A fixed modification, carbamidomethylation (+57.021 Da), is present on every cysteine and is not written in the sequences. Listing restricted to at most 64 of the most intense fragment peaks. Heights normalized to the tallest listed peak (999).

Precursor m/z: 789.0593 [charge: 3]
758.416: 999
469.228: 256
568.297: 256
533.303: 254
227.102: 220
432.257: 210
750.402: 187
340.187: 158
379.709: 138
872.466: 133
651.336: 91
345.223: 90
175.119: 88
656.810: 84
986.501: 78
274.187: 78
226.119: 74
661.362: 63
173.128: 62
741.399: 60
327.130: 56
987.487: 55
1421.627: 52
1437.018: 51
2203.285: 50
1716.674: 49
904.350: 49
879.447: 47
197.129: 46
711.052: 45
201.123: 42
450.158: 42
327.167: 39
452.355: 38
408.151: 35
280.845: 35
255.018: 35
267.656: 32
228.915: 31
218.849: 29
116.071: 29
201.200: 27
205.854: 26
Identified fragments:
* 175.119 = y1
* 274.187 = y2
* 345.223 = y3
* 432.257 = y4
* 533.303 = y5
* 661.362 = y6
* 758.416 = y7
* 379.709 = y7^2
* 872.466 = y8
* 986.501 = y9
* 656.810 = y12^2
* 197.129 = b2
* 568.297 = b5
* 750.402 = b7-18
* 173.128 = int(VT-28)
* 201.123 = int(VT)
* 226.119 = int(PQ)
* 227.102 = int(PE)
* 327.130 = int(PN(+0.98)N)
* 327.167 = int(PQT)
* 340.187 = int(PEI)
* 469.228 = int(PEIE)
Best match: VPEIEVTVEGPN(+0.98)NNNPQTSAVR
Confidence: unlikely, 35%
Alternatives: VPEIEVTVEGPNN(+0.98)NNPQTSAVR (unlikely, 30%); VPEIEVTVEGPNNN(+0.98)NPQTSAVR (unlikely, 30%)
These differ only in where the modification sits.
Protein: General transcription factor II-I (GTF2I, P78347)

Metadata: Species: Homo sapiens. The proteins were cleaved with trypsin. Fragmentation technique: HCD.